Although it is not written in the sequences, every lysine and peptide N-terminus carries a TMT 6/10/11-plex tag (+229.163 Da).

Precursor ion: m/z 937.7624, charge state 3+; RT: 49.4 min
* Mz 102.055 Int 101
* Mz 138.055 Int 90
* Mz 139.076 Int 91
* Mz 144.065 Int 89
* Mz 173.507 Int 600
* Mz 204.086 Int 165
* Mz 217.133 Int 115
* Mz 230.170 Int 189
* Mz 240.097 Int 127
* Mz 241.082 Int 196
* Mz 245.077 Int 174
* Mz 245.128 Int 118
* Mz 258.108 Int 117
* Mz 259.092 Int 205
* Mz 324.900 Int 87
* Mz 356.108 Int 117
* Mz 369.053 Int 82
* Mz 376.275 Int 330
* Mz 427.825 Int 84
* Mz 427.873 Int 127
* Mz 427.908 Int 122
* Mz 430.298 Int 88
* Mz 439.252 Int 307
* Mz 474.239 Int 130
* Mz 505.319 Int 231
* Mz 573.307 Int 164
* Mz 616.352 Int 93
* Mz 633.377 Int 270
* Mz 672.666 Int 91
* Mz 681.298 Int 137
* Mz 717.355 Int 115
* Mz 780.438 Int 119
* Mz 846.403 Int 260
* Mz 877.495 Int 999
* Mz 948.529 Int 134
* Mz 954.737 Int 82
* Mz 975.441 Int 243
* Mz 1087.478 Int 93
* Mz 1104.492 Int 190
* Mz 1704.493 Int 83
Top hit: EDVGSEEEQEEEDEAPFQEK [0.99]
Formula: C112[13C]8H181N25[15N]2O50
Theoretical neutral mass: 2810.2660 Da
Share of listed intensity explained: 69%
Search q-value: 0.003
Precursor neutral mass: 2810.265 Da
Termini: one end was not made by the enzyme
Interpreted peaks: 877.495 is y5+ | 376.275 is y1+ | 439.252 is y5++ | 633.377 is y3+ | 846.403 is b6+ | 975.441 is b7+ | 505.319 is y2+ | 259.092 is int EE | 241.082 is int EE-H2O | 1104.492 is b8+ | 230.170 is tag ion | 245.077 is int ED | 573.307 is b3+ | 948.529 is y6+ | 474.239 is b2+ | 240.097 is int EQ-H2O | 780.438 is y4+ | 245.128 is int PF | 258.108 is int EQ | 217.133 is int PF-CO | 717.355 is b5+ | 102.055 is immonium E | 616.352 is y3-NH3+

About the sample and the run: Biological source: Homo sapiens. Conditions of this sample: material: pituitary tumour tissue; clinical group: non-functioning pituitary tumour; extract: TiO2 phosphopeptide enrichment; tmt channels: non-invasive/non-recurrent (126), invasive (127, 129), recurrent (130); fraction: bRPLC fraction 10. Enzyme used for proteolysis: trypsin. Instrument: LTQ Orbitrap (fragmentation by HCD).